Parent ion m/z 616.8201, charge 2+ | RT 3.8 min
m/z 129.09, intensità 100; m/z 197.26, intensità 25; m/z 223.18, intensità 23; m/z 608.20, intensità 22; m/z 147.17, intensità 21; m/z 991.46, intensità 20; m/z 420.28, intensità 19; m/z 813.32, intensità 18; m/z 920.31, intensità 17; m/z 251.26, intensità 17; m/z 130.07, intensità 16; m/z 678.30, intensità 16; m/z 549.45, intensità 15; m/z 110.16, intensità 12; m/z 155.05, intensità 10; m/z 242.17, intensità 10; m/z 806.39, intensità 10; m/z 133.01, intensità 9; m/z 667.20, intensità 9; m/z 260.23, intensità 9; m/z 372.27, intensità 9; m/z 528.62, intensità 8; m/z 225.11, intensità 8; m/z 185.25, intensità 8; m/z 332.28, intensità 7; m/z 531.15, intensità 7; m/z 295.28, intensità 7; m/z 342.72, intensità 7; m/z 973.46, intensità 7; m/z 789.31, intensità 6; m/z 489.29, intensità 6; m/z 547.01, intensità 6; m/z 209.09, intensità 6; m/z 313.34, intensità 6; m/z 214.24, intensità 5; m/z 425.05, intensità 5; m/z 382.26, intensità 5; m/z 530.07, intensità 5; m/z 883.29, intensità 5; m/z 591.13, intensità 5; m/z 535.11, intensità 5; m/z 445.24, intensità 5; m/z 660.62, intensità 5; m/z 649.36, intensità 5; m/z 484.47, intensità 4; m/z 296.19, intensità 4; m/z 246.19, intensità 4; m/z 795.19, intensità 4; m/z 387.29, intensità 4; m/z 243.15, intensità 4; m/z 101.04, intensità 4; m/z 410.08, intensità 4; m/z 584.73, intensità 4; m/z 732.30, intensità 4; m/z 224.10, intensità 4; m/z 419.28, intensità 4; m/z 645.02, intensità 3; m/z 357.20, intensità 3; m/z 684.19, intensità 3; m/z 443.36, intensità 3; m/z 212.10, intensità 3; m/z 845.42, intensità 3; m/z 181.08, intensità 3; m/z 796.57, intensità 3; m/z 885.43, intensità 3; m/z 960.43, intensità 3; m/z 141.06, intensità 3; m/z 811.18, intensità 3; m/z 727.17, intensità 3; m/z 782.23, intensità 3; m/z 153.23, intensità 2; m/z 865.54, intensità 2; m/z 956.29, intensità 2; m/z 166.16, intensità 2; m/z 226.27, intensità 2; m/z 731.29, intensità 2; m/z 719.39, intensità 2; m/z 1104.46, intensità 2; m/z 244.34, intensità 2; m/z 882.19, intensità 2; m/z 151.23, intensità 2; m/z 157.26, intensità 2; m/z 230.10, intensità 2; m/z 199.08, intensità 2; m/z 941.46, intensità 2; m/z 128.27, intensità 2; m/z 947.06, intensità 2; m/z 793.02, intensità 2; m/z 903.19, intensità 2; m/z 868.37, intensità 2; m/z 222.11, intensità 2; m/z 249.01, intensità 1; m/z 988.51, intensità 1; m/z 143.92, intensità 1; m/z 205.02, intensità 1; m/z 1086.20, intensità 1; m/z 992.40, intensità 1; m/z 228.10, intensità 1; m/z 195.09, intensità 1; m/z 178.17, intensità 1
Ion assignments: y1-H2O at 129.09 | y1 at 147.17 | y8 at 991.46 | y3 at 420.28 | b7 at 813.32 | y7 at 920.31 | y5 at 678.30 | y4 at 549.45 | b2 at 242.17 | y6 at 806.39 | y2 at 260.23 | b2-NH3 at 225.11 | b3-H2O at 295.28 | y6-NH3 at 789.31 | b3 at 313.34 | a2 at 214.24 | a1 at 101.04 | y9 at 1104.46 | y8+i at 992.40
Sequences that fit:
#1 KLANQEEC(cam)LK: very strong, 99%
Modified residues: carbamidomethylation on C8
Elemental formula: C51H89N15O18S
Theoretical neutral mass: 1231.6231 Da
Explained intensity: 43%
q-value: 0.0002
Precursor neutral mass: 1231.626 Da
Order not fixed by the main ion series: none

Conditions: For digestion, trypsin was used. Acquisition was done on Orbitrap Fusion Lumos. Fragment m/z values are accurate only to about 0.5.